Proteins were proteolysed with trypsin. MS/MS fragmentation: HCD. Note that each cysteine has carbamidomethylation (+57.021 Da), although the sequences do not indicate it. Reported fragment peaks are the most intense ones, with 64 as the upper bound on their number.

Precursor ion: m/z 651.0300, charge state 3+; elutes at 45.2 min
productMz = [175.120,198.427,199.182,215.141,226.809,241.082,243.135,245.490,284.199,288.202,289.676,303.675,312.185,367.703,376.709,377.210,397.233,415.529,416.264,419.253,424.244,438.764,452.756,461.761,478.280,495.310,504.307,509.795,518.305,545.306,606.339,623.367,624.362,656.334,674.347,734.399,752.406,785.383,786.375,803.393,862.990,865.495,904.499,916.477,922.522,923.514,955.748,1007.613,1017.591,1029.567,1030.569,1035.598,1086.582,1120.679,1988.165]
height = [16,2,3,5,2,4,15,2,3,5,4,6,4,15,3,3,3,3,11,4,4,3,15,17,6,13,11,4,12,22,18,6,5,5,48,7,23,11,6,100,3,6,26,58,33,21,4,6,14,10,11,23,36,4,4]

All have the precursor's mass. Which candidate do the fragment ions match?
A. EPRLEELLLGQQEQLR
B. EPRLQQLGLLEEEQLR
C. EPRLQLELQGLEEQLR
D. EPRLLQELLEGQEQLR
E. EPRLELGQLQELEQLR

Answer: B, EPRLQQLGLLEEEQLR. Totals of matched b and y ions: 5 for A, 17 for B, 6 for C, 5 for D and 5 for E.

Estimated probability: 99%
Annotated peaks: 175.120 -> y1 | 288.202 -> y2 | 416.264 -> y3 | 545.306 -> y4 | 674.347 -> y5 | 803.393 -> y6 | 916.477 -> y7 | 1029.567 -> y8 | 1086.582 -> y9 | 862.990 -> y14²⁺ | 752.406 -> b6 | 376.709 -> b6²⁺ | 865.495 -> b7 | 922.522 -> b8 | 461.761 -> b8²⁺ | 1035.598 -> b9 | 518.305 -> b9²⁺ | 656.334 -> y5-H2O | 785.383 -> y6-H2O | 786.375 -> y6-NH3 | 478.280 -> b4-H2O | 606.339 -> b5-H2O | 303.675 -> b5-H2O²⁺ | 734.399 -> b6-H2O | 367.703 -> b6-H2O²⁺ | 424.244 -> b7-H2O²⁺ | 904.499 -> b8-H2O | 452.756 -> b8-H2O²⁺ | 1017.591 -> b9-H2O | 509.795 -> b9-NH3²⁺ | 215.141 -> internal-LE-CO | 243.135 -> internal-LE | 284.199 -> internal-LGL | 495.310 -> internal-PRLQ | 623.367 -> internal-PRLQQ | 1030.569 -> y8 13C